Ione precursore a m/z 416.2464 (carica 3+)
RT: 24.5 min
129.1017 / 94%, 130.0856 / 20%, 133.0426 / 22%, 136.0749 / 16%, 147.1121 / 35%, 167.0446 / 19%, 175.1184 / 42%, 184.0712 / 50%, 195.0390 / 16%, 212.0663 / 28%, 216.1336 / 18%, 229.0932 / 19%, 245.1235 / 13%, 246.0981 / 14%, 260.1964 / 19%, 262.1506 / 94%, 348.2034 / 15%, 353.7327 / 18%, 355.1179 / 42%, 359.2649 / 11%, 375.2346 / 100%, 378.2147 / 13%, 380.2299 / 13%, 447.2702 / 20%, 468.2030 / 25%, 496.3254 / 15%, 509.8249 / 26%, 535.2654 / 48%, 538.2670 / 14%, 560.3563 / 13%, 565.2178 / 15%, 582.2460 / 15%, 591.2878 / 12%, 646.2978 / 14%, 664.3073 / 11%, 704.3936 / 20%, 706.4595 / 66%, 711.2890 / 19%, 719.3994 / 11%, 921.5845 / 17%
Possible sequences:
  NNPSKPLHVIK, probability 99%
Modifications: none
Calculated monoisotopic mass: 1245.7194 Da
Mass error: -1.6 ppm
Share of listed intensity explained: 38%
Bond coverage: 7 of 10
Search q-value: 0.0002
Precursor neutral mass: 1245.717 Da
Order taken from the database: S4-K5, P6-L7
Peak identities: 129.1017 y1-H2O, 706.4595 y6, 147.1121 y1, 212.0663 b2-NH3, 509.8249 y9²⁺, 447.2702 PLHV internal, 130.0856 y1-NH3, 229.0932 b2, 260.1964 y2, 353.7327 y6²⁺, 921.5845 y8, 348.2034 PLH internal, 496.3254 y4, 560.3563 PLHVI internal, 359.2649 y3
Apparently also in the isolation window: GC[+57.0215]HINEC[+57.0215]LSR [z=3] - 175.1184 y1, 262.1506 y2, 355.1179 b3, 375.2346 y3, 468.2030 b4, 535.2654 y4, 582.2460 b5, 664.3073 y5, 711.2890 b6

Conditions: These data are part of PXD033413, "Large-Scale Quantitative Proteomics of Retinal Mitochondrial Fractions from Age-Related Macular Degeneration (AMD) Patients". Sample origin: Homo sapiens. Sample details: material: retinal pigment epithelium, organelle-enriched fraction; clinical group: early AMD (Minnesota Grading System stage 2). The peptides come from proteins digested with trypsin. MS instrument: Orbitrap Fusion Lumos.